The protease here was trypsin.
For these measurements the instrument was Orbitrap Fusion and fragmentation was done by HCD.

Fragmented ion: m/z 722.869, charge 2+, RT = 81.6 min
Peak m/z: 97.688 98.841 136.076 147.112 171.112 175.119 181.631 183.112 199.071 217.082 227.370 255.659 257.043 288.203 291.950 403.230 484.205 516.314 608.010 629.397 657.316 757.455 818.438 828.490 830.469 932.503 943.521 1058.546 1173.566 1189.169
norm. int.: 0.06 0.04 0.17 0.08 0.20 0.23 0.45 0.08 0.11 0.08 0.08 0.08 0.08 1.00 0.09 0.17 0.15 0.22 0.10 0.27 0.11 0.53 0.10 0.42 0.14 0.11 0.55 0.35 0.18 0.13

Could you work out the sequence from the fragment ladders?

At charge 2+, a precursor m/z of 722.869 gives a neutral mass of 1443.723 Da.

Starting from water plus a proton (19.018), the y series reads from the C-terminus:
y1 175.119: +156.101 = R
y2 288.203: +113.084 = L/I
y3 403.230: +115.027 = D
y4 516.314: +113.084 = L/I
y5 629.397: +113.083 = L/I
y6 757.455: +128.058 = Q
y7 828.490: +71.035 = A
y8 943.521: +115.031 = perhaps D
y9 1058.546: +115.025 = D
y10 1173.566: +115.020 = D
Step from the final y ion to the whole peptide (MH+): 271.16 = a gap, not read here

Combined: <271.16>DD<115.031>AQLLDLR. These steps give only the mass of each gap. L is written for L/I.

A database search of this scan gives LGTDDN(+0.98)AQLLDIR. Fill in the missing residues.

LGT accounts for the 271.16 gap (calc. 271.153).
N(+0.98) accounts for the 115.031 gap (calc. 115.027).
The peptide's calculated mass is 1443.721 Da.

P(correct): 0.99
Identified fragments: 171.112 b2, 175.119 y1, 199.071 internal TD-18, 217.082 internal TD, 288.203 y2, 403.230 y3, 484.205 b5-18, 516.314 y4, 629.397 y5, 657.316 y12-18^2, 757.455 y6, 828.490 y7, 943.521 y8, 1058.546 y9, 1173.566 y10